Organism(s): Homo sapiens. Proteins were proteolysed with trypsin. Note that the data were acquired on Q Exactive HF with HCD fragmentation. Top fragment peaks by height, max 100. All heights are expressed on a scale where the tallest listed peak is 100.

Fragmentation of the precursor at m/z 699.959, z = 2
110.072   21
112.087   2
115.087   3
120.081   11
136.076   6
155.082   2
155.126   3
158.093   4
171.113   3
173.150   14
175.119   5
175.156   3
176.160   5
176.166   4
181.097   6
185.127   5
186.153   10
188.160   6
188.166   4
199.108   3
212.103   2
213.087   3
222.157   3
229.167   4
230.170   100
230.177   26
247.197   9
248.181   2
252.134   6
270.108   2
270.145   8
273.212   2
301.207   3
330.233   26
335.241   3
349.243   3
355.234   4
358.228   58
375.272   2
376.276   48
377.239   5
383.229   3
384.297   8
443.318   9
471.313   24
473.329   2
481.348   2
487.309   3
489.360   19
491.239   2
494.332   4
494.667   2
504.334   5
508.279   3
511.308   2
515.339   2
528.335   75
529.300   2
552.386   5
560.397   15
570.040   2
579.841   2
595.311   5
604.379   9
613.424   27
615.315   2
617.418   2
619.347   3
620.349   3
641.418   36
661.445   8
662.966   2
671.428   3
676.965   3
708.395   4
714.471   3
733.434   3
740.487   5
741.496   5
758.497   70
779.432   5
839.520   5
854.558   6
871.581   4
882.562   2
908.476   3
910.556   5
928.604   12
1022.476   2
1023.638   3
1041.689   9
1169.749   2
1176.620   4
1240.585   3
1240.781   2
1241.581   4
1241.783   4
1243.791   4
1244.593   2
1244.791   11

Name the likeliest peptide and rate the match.
(tmt)-QLGLPTALK(tmt) (high)

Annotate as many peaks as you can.
LG internal 171.113, PT-H2O internal 181.097, AL internal 185.127, PT internal 199.108, cleaved tag 230.170, PTA-H2O internal 252.134, PTA internal 270.145, a1+ 330.233, b1+ 358.228, y1+ 376.276, LPTA internal 383.229, a2+ 443.318, b2+ 471.313, y2+ 489.360, b3-NH3+ 511.308, b3+ 528.335, y3+ 560.397, a4+ 613.424, b4+ 641.418, y4+ 661.445, y5-H2O+ 740.487, y5+ 758.497, b6+ 839.520, y6-NH3+ 854.558, y6+ 871.581, a7+ 882.562, b7+ 910.556, y7+ 928.604, b8+ 1023.638, y8+ 1041.689

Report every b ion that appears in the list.
b1, b2, b3, b4, b6, b7 and b8.